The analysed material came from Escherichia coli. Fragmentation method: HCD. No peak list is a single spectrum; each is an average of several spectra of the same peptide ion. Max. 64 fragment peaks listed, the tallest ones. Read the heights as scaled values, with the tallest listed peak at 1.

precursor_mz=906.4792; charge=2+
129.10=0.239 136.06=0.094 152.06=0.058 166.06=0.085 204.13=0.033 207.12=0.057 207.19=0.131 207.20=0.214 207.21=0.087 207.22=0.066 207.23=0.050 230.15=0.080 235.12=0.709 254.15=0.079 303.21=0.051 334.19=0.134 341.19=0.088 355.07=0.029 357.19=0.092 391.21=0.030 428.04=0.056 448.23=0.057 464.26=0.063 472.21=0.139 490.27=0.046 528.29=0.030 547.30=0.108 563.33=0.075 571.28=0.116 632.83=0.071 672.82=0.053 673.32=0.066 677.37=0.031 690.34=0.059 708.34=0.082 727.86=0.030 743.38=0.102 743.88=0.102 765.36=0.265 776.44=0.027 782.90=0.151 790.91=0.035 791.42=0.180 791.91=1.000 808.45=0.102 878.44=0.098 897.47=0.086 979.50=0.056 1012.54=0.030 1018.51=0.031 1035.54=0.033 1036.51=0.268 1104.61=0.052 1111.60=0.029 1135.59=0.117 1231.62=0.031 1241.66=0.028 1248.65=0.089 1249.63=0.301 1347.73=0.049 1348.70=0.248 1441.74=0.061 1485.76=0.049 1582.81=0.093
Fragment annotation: 357.19: y3, 472.21: y4, 571.28: y5, 708.34: y6, 765.36: y7, 878.44: y8, 979.50: y9, 1036.51: y10, 1135.59: y11, 1249.63: y12, 1348.70: y13, 1485.76: y14, 743.38: y14(2+), 1582.81: y15, 791.91: y15(2+), 230.15: b2, 464.26: b4, 563.33: b5, 677.37: b6, 776.44: b7, 1104.61: b11, 1241.66: b12, 129.10: y1-H2O, 1018.51: y10-H2O, 1231.62: y12-H2O, 782.90: y15-H2O(2+), 897.47: parent-H2O(2+), 207.12: int(PH-CO), 235.12: int(PH), 334.19: int(PHV), 448.23: int(PHVN), 547.30: int(PHVNV), 743.88: y14(2+) 13C
Call: TKPHVNVGTIGHVDHG(ox)K, probability 0.99
Monoisotopic mass: 1810.9438 Da
Matched intensity: 71%
Cleavages seen: 13 of 16